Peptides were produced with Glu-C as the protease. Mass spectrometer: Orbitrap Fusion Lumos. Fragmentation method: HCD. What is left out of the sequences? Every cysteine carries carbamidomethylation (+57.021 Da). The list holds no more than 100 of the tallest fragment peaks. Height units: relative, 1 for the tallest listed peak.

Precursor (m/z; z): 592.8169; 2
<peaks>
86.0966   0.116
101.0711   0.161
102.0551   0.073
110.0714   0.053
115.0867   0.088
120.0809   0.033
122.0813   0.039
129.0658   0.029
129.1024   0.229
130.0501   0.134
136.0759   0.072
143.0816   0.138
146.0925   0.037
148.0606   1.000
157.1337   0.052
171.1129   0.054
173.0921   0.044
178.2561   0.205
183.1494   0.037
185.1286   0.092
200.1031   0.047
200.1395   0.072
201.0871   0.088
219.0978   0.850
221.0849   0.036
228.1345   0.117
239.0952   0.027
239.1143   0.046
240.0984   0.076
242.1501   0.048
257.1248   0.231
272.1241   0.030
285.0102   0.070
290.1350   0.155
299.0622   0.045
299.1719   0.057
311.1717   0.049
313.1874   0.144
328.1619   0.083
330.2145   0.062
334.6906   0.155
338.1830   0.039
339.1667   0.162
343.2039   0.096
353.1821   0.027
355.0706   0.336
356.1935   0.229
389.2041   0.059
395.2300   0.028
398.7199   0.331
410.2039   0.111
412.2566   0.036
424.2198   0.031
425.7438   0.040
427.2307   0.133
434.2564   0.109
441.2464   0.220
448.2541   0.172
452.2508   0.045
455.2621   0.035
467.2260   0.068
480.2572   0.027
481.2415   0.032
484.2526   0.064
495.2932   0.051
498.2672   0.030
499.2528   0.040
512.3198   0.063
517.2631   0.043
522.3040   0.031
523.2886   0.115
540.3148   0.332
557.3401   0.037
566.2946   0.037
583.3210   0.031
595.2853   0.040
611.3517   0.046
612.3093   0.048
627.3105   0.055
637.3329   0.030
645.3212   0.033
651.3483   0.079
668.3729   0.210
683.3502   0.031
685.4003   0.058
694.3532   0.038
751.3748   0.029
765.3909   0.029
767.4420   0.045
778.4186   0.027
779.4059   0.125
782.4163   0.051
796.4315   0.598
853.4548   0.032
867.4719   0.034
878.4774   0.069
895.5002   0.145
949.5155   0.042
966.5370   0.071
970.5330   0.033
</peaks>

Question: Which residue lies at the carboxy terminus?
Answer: Glutamate, i.e. E.

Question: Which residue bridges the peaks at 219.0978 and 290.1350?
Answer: Taking the difference yields 71.0372, in agreement with alanine (A), residue mass 71.0371.

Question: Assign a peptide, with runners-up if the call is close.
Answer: LAQQVQQVAAE (confidence 0.99)

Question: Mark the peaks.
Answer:
  148.0606 y1
  219.0978 y2
  796.4315 b7
  540.3148 b5
  257.1248 int. QQ
  356.1935 int. QQV
  441.2464 b4
  668.3729 b6
  101.0711 Imm-Q
  290.1350 y3
  895.5002 b8
  313.1874 b3
  143.0816 int. AA
  130.0501 y1-H2O
  427.2307 int. AQQV
  779.4059 b7-NH3
  228.1345 int. QV
  86.0966 Imm-L/I
  523.2886 b5-NH3
  185.1286 b2
  115.0867 int. AA-CO
  201.0871 y2-H2O
  328.1619 int. AQQ
  651.3483 b6-NH3
  102.0551 Imm-E
  200.1395 int. QV-CO
  966.5370 b9
  878.4774 b8-NH3
  484.2526 int. QQVQ
  512.3198 a5
  389.2041 y4
  299.1719 int. QVA
  627.3105 y6-H2O
  171.1129 int. VA
  157.1337 a2
  242.1501 int. VAA
  200.1031 int. AQ
  517.2631 y5
  949.5155 b9-NH3
  499.2528 y5-H2O
  455.2621 int. VQQV
  645.3212 y6
  522.3040 b5-H2O
  424.2198 b4-NH3
  272.1241 y3-H2O
  778.4186 b7-H2O